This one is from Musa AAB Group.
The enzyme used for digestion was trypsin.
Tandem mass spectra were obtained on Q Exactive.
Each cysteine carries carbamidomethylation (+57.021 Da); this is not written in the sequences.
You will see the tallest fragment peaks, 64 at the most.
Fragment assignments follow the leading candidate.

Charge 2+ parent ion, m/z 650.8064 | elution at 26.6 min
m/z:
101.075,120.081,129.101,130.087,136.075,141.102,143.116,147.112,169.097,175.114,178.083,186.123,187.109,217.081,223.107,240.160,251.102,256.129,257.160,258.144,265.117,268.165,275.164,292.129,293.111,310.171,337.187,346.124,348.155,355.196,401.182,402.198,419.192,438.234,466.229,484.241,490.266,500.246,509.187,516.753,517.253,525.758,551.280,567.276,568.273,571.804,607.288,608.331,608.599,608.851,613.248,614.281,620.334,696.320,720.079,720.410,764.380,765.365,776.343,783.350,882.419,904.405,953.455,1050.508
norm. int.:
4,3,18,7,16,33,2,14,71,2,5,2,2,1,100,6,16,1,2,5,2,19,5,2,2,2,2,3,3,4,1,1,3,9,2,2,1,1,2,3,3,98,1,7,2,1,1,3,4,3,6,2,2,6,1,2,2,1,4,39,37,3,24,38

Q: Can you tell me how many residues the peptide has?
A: Residues: 11.

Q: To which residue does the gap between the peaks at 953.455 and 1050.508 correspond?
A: Measured gap 97.053 versus residue mass 97.053: a match to proline (P).

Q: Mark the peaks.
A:
147.112  y1 +K
438.234  y3 +YQ
567.276  y4 +E
696.320  y5 +E
783.350  y6 +S
882.419  y7 +V
953.455  y8 +A
1050.508  y9 +P
525.758  y9^2+
607.288  y10^2+ +Y
251.102  b2 +SY
348.155  b3 +P
419.192  b4 +A
129.101  y1-H2O
130.087  y1-NH3
257.160  y2-H2O
258.144  y2-NH3
516.753  y9-H2O^2+
401.182  b4-H2O
500.246  b5-H2O
223.107  a2
141.102  internal PA-CO
169.097  internal PA
187.109  internal VS
217.081  internal SE
265.117  internal EY-CO
268.165  internal PAV
292.129  internal YQ
293.111  internal EY
346.124  internal SEE
355.196  internal PAVS
484.241  internal PAVSE
509.187  internal SEEY
136.075  immonium Y
517.253  y9-H2O^2+ isotope

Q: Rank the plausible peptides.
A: SYPAVSEEYQK
How sure: confident

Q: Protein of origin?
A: L-ascorbate peroxidase (GSMUA_181000.1, A0A8D7F9Y5, Musa acuminata), residues 17 to 27; it is shared, with other genes numbering 5.

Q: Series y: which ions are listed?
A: y1, y3, y4, y5, y6, y7, y8, y9 and y10.

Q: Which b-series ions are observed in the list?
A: b2, b3 and b4.

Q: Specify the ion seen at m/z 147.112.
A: The peak at m/z 147.112 belongs to y1, i.e. the last residue (K), charge 1+.